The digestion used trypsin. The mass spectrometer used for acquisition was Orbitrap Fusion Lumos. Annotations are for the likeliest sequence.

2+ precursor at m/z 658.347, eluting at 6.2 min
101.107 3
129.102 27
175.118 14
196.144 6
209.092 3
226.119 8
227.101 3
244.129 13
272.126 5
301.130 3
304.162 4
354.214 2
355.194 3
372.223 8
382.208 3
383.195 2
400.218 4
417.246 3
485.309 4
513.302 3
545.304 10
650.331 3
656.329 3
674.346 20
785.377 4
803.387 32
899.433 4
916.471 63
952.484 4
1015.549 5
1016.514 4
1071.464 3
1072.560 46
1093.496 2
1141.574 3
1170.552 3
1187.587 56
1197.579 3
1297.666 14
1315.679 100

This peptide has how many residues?
It contains 11 residues.

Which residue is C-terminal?
Arginine, written R.

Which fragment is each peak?
175.12 -> y(1), 304.16 -> y(2), 417.25 -> y(3), 545.30 -> y(4), 674.35 -> y(5), 803.39 -> y(6), 916.47 -> y(7), 1015.55 -> y(8), 1072.56 -> y(9), 1187.59 -> y(10), 244.13 -> b(2), 400.22 -> b(4), 513.30 -> b(5), 1141.57 -> b(10), 656.33 -> y(5)-H2O, 785.38 -> y(6)-H2O, 1170.55 -> y(10)-NH3, 226.12 -> b(2)-H2O, 227.10 -> b(2)-NH3, 382.21 -> b(4)-H2O, 383.20 -> b(4)-NH3, 101.11 -> a(1), 372.22 -> a(4), 485.31 -> a(5), 1315.68 -> precursor

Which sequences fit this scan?
KDGVLEEQIER [99%]

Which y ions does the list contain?
y1, y2, y3, y4, y5, y6, y7, y8, y9 and y10.

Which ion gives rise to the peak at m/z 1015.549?
The signal at m/z 1015.549 corresponds to y(8), namely the last 8 residues (VLEEQIER), charge 1+.

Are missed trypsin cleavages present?
1 missed: after K1.